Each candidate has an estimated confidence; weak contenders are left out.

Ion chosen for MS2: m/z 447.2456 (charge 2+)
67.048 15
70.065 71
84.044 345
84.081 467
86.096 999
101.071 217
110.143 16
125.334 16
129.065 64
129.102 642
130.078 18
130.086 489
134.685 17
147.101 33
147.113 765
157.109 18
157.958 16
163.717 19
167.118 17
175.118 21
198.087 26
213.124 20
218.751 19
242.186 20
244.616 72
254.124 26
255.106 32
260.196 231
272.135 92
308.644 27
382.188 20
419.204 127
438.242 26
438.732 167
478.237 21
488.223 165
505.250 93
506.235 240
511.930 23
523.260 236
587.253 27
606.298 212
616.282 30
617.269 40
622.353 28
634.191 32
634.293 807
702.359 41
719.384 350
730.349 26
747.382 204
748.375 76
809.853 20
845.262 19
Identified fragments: y1 at 147.113, y2 at 260.196, y5 at 622.353, b2 at 272.135, b3 at 419.204, b4 at 506.235, b5 at 634.293, b6 at 747.382, y1-H2O at 129.102, y1-NH3 at 130.086, y2-H2O at 242.186, b2-H2O at 254.124, b2-NH3 at 255.106, b4-H2O at 488.223, b4-H2O²⁺ at 244.616, b5-H2O at 616.282, b5-NH3 at 617.269, b5-H2O²⁺ at 308.644, b6-NH3 at 730.349, a4 at 478.237, a5 at 606.298, a6 at 719.384, p-H2O²⁺ at 438.242, p-NH3²⁺ at 438.732, imm. Q-NH3 at 84.044, imm. K-NH3 at 84.081, imm. L/I at 86.096, imm. Q at 101.071
Peptide call: RDFSQLK, probability 0.98
Modified residues: none
Formula: C39H64N12O12
Calculated mass: 892.4767 Da
Share of listed intensity explained: 87%
Backbone bonds with an ion: 5 of 6
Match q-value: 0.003
Termini: one end was not made by the enzyme
Order not fixed by the main ion series: R1-D2

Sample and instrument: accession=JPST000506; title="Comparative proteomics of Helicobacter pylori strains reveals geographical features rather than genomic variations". The sample: organism: Helicobacter pylori. For digestion, trypsin was used.